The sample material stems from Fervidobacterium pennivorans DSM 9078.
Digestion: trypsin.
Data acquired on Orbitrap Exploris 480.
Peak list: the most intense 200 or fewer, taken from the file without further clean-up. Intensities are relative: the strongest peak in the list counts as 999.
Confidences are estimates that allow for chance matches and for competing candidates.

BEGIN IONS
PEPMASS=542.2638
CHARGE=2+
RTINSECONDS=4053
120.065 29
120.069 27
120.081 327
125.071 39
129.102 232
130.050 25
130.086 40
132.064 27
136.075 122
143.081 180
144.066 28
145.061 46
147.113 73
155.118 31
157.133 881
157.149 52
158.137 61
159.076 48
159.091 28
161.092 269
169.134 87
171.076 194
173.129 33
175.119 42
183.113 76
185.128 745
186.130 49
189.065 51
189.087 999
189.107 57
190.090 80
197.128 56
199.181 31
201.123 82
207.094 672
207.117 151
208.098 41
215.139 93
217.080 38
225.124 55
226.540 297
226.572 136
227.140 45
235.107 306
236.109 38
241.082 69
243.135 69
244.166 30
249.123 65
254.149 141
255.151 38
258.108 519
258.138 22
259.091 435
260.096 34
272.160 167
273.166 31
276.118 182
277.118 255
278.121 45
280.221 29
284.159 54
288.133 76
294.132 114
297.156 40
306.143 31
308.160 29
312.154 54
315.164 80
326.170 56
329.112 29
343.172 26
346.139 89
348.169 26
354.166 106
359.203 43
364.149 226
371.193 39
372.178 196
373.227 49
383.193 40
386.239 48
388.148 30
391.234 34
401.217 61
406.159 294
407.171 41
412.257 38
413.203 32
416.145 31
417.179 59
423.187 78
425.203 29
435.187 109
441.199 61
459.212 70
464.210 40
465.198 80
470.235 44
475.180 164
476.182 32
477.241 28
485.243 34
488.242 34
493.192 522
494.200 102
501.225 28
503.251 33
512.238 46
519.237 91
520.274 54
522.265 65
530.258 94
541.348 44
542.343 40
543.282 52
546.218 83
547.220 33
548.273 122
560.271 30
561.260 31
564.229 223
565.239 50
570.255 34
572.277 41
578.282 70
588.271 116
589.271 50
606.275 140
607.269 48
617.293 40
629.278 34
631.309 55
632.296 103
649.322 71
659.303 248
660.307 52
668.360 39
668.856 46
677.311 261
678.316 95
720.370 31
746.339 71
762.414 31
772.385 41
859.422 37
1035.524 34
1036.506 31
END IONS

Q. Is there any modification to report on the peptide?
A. The answer is no.

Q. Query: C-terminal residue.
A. The residue is serine (S).

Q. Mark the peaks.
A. [(207.094, "y2 +TS"), (294.132, "y3 +S"), (185.128, "b2 +LA"), (272.160, "b3 +S"), (548.273, "b5 +FE"), (677.311, "b6 +E"), (189.087, "y2-18"), (276.118, "y3-18"), (254.149, "b3-18"), (401.217, "b4-18"), (530.258, "b5-18"), (659.303, "b6-18"), (772.385, "b7-18"), (859.422, "b8-18"), (157.133, "a2"), (244.166, "a3"), (520.274, "a5"), (649.322, "a6"), (288.133, "int. ASF-18"), (306.143, "int. ASF"), (346.139, "int. SFE-18"), (354.166, "int. EEI-18"), (364.149, "int. SFE"), (372.178, "int. EEI"), (388.148, "int. FEE-18"), (406.159, "int. FEE"), (435.187, "int. ASFE"), (493.192, "int. SFEE"), (120.081, "imm. F"), (158.137, "a2 M+1"), (186.130, "b2 M+1"), (190.090, "y2-18 M+1"), (208.098, "y2 M+1"), (255.151, "b3-18 M+1"), (273.166, "b3 M+1"), (494.200, "int. SFEE M+1"), (660.307, "b6-18 M+1"), (678.316, "b6 M+1")]

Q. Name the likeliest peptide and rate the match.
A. LASFEEISTS
Probability correct: 99%

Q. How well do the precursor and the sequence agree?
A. By calculation the m/z is 542.2639, which means an error of -0.1 ppm.

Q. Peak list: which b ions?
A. b2, b3, b5 and b6.

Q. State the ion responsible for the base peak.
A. The ion y2-18 gives the peak at m/z 189.087; it corresponds to the last 2 residues (TS), charge 1+ after loss of water.

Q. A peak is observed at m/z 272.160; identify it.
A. What appears at m/z 272.160 is b3, namely the first 3 residues (LAS), charge 1+.